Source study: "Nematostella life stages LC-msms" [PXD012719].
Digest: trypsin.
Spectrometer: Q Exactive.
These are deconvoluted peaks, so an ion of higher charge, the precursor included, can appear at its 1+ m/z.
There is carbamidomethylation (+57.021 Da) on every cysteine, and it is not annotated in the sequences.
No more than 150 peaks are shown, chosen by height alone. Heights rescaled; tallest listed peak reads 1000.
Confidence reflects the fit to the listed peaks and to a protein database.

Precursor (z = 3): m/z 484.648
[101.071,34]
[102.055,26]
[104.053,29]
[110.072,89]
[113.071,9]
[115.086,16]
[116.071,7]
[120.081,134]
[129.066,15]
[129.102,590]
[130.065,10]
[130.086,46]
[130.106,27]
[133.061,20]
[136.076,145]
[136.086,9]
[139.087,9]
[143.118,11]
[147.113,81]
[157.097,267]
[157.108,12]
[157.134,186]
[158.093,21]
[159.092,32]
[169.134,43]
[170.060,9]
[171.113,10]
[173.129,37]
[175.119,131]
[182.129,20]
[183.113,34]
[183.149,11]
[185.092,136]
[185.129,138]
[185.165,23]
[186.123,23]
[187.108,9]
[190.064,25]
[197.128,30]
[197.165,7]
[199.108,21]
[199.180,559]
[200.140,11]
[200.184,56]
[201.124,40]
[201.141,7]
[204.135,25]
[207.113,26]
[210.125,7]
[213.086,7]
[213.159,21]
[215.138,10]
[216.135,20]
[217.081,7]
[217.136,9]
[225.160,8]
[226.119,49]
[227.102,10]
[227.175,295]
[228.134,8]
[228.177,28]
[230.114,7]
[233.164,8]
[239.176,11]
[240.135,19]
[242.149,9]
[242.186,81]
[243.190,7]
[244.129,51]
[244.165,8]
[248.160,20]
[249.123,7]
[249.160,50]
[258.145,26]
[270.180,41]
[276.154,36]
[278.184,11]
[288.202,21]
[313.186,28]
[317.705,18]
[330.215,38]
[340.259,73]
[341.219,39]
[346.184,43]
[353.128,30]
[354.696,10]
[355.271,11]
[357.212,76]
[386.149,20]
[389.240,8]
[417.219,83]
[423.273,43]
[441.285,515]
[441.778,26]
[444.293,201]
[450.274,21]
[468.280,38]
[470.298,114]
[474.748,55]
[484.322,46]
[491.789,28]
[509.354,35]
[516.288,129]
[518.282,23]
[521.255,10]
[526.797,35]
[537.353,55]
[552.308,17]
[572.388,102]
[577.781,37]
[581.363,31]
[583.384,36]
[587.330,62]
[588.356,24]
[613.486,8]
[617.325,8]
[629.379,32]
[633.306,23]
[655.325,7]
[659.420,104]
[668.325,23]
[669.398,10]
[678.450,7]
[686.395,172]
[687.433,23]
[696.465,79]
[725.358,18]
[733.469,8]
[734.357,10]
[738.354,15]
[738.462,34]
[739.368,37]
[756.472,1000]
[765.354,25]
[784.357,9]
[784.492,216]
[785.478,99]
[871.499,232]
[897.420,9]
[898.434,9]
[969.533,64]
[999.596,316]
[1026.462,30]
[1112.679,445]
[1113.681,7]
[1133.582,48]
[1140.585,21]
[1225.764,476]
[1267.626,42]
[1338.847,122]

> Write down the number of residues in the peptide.
13 amino acid residues.

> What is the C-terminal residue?
Arginine, written R.

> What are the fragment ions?
175.12 [y1 +R], 288.20 [y2 +I], 444.29 [y4 +GV], 572.39 [y5 +K], 659.42 [y6 +S], 330.22 [y6++], 756.47 [y7 +P], 871.50 [y8 +D], 999.60 [y9 +K], 1112.68 [y10 +L], 1225.76 [y11 +I], 1338.85 [y12 +L], 227.18 [b2 +LL], 340.26 [b3 +I], 696.47 [b6 +LKD], 157.11 [y1-H2O], 158.09 [y1-NH3], 278.18 [y5-NH3++], 738.46 [y7-H2O], 491.79 [y9-NH3++], 678.45 [b6-H2O], 199.18 [a2], 129.10 [int. GV-CO], 157.10 [int. GV], 185.09 [int. PS], 185.17 [int. VI-CO], 186.12 [int. KG], 213.09 [int. DP], 213.16 [int. VI], 216.14 [int. SK], 242.19 [int. LK], 244.13 [int. KD], 270.18 [int. GVI], 313.19 [int. PSK], 355.27 [int. ILK], 357.21 [int. LKD], 470.30 [int. ILKD], 130.11 [int. GV-CO isotope], 200.18 [a2 isotope], 228.18 [b2 isotope], 243.19 [int. LK isotope], 1113.68 [y10 isotope]

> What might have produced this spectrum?
LLILKDPSKGVIR (confidence 99%)

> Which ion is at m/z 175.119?
The peak at m/z 175.119 comes from y1, that is, the last residue (R), charge 1+.

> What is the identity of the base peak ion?
The peak at m/z 756.472 belongs to y7, i.e. the last 7 residues (PSKGVIR), charge 1+.

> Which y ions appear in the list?
y1, y2, y4, y5, y6, y7, y8, y9, y10, y11 and y12.

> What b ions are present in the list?
b2, b3 and b6.